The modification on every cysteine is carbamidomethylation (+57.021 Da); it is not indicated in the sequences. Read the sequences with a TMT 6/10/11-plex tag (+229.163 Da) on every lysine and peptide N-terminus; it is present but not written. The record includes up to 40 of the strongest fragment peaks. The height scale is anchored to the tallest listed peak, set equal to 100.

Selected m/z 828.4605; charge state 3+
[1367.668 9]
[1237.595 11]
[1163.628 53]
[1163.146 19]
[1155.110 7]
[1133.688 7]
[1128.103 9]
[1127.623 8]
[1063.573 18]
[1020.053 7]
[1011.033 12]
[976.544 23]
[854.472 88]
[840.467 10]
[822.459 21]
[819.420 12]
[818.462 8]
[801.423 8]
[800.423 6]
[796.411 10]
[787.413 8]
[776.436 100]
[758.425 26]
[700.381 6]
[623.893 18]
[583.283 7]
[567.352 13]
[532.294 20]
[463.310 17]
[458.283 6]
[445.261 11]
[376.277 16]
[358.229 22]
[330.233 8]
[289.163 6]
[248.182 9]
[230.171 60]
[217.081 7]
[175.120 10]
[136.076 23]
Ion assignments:
y1	376.277
y2	463.310
y5	776.436
y6	1133.688
y6++	567.352
y7++	623.893
y14++	976.544
y15++	1020.053
y16++	1063.573
b1	358.229
b2	445.261
b3	532.294
b5	700.381
b6	787.413
b10	1237.595
b12++	854.472
b15++	1011.033
y5-H2O	758.425
y11-NH3++	840.467
a1	330.233
precursor-H2O+++	822.459
int(SE)	217.081
imm. Y	136.076
cleaved tag	230.171
Suggested sequence: QSSPASYASELKPSESK
ID confidence: high, 99%
Other candidates: nothing close
PTMs: only the fixed ones
Mass error: +2.9 ppm
Intensity explained: 75%
Cleavages seen: 10 of 16
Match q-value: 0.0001
Protein match: LIM domain and actin-binding protein 1 (Lima1, F1LR10)
Location: 281-297
Species: Rattus norvegicus

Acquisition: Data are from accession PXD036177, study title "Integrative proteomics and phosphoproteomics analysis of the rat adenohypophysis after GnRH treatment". The sample was taken from Rattus norvegicus. The sample: material: adenohypophysis; multiplexed conditions: negative control and GnRH (gonadorelin) treated. Digest: trypsin. Run on Q Exactive HF, fragmented with HCD.